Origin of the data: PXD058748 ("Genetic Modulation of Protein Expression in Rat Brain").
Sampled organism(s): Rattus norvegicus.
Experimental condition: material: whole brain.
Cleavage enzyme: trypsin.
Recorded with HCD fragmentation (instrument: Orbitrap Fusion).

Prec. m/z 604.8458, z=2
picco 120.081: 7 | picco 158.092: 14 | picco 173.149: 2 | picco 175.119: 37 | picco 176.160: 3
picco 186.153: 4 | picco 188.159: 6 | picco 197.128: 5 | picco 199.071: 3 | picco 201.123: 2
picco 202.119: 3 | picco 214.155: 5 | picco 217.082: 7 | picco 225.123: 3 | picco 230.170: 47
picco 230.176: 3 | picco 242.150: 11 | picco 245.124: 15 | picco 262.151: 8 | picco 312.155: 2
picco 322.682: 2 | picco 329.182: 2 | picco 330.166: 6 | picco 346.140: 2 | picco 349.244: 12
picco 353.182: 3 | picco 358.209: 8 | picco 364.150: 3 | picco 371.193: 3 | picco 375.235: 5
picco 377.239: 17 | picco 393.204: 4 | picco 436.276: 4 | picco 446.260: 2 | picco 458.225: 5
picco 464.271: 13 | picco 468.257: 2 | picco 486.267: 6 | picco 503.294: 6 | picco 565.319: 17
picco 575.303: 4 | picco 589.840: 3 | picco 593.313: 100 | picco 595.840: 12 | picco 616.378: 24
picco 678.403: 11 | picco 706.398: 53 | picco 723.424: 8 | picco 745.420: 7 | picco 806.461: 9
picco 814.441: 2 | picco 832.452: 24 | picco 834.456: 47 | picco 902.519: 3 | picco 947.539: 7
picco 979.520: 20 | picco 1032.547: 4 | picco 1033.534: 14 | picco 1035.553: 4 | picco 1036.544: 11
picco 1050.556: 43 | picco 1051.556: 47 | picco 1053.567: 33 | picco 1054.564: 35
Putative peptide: [TMT6plex]-FSEIQLSR - almost certain, 99%
Elemental formula: C51[13C]4H90N13[15N]O16; Calculated mass: 1207.6764 Da; Mass error: +0.6 ppm; Share of listed intensity explained: 68%; Bond coverage: 7 of 7; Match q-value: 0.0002; Source protein: Monofunctional C1-tetrahydrofolate synthase, mitochondrial (Mthfd1l, B2GUZ3); Precursor neutral mass: 1207.677 Da
Fragment annotation:
imm F: 120.081
y1-NH3: 158.092
y1: 175.119
internal-SE-H2O: 199.071
internal-LS: 201.123
internal-IQ-CO: 214.155
internal-SE: 217.082
intact tag: 230.170
internal-IQ: 242.150
y2-NH3: 245.124
y2: 262.151
internal-SEI-H2O: 312.155
internal-QLS: 329.182
internal-SEI: 330.166
a1: 349.244
internal-EIQ-H2O: 353.182
y3-NH3: 358.209
internal-EIQ: 371.193
y3: 375.235
b1: 377.239
a2: 436.276
b2-H2O: 446.260
internal-SEIQ: 458.225
b2: 464.271
y4-NH3: 486.267
y4: 503.294
a3: 565.319
b3-H2O: 575.303
b3: 593.313
parent-H2O++: 595.840
y5: 616.378
a4: 678.403
b4: 706.398
y6: 745.420
a5: 806.461
y7-H2O: 814.441
y7: 832.452
b5: 834.456
b6: 947.539